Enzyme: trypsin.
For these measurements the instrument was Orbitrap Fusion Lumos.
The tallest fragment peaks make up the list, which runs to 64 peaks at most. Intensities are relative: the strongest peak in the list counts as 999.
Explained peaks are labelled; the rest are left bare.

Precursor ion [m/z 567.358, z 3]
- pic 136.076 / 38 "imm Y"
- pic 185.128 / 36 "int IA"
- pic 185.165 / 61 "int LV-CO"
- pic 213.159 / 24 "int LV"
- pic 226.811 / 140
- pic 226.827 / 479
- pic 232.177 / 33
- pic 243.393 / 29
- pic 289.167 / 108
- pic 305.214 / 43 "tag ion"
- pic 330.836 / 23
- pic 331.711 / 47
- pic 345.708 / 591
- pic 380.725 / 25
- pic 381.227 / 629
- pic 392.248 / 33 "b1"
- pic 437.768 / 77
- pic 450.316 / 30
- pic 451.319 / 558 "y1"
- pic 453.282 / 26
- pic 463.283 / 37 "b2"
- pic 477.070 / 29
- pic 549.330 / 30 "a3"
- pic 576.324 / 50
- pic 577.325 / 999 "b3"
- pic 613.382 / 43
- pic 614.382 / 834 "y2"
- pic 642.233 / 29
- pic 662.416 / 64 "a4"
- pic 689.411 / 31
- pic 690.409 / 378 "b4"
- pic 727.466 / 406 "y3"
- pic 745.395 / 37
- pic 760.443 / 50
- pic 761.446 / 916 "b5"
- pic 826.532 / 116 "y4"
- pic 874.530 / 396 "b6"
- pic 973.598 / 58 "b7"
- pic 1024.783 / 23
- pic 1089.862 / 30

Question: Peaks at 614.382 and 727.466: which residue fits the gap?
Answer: Gap of 113.084 observed, consistent with residue mass 113.084 for leucine or isoleucine (L/I).

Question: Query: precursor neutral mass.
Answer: In daltons, 1699.052, from (m/z − 1.00728) × 3.

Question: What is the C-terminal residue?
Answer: Lysine, written K.

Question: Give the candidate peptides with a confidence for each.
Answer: (+304.21)-SANIALVLYK(+304.21), probability 99%

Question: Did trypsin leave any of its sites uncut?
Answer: No missed cleavages.